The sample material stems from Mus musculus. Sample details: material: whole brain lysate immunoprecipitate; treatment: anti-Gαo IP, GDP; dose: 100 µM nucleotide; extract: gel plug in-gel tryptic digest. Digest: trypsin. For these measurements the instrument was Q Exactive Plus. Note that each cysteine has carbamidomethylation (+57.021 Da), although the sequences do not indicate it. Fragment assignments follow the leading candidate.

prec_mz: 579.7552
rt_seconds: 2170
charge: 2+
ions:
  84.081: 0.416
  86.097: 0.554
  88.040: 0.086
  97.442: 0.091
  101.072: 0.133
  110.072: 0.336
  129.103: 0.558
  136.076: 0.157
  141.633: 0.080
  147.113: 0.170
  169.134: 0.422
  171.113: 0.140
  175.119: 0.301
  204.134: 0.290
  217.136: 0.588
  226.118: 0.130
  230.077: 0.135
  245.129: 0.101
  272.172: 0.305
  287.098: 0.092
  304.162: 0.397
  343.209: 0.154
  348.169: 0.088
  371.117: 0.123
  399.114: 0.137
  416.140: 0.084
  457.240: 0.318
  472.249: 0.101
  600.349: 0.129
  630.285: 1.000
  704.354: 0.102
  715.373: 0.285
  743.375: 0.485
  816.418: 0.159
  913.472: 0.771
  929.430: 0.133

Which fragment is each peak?
mz,ion
175.119,y1
304.162,y2
630.285,y5
743.375,y6
929.430,y8
230.077,b2
287.098,b3
416.140,b4
399.114,b4-NH3
88.040,a1
86.097,Imm-L/I

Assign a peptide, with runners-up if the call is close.
  DNGELPNDER 99%

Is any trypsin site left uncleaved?
None.

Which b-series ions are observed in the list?
b2, b3 and b4.

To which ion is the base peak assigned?
The identity of the m/z 630.285 peak is y5: the last 5 residues (PNDER), charge 1+.